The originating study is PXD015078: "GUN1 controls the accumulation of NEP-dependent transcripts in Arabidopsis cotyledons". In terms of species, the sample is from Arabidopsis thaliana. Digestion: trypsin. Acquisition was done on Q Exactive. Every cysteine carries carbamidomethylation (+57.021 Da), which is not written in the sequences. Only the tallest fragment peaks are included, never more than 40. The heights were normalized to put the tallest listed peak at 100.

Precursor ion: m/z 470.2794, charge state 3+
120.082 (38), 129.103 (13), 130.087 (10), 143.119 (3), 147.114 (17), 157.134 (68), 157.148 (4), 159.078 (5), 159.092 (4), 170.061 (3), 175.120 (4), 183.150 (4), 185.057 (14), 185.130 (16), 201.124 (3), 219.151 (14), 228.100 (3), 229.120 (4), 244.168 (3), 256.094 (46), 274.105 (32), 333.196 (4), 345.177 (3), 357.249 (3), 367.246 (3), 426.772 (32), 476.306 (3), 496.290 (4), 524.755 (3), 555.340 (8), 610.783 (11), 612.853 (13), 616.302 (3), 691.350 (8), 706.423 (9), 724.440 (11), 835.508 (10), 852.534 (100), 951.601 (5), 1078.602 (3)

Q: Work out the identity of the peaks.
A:
147.114,y1 +K
357.249,y3 +PL
852.534,y7
426.772,y7²⁺
951.601,y8 +V
476.306,y8²⁺
555.340,y10²⁺ +SA
612.853,y11²⁺ +D
185.130,b2 +AL
129.103,y1-H2O
130.087,y1-NH3
835.508,y7-NH3
157.134,a2
159.078,SA internal
201.124,LD-CO internal
229.120,LD internal
256.094,DSA-H2O internal
274.105,DSA internal
367.246,PLR internal
496.290,PLRE internal
706.423,PLREPL internal

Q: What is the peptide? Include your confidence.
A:
#1 ALDSAVPLREPLK, probability 99%

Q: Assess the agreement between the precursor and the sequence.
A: Expected m/z 470.2768; deviation +5.5 ppm.

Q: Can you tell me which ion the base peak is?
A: What appears at m/z 852.534 is y7, namely the last 7 residues (PLREPLK), charge 1+.

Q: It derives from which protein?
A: Heterodimeric geranylgeranyl pyrophosphate synthase large subunit 1, chloroplastic (GGPPS1, P34802), residues 90 to 102; the same sequence is also encoded elsewhere (other genes: 1).

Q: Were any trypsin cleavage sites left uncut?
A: 1, on the C-terminal side of R9.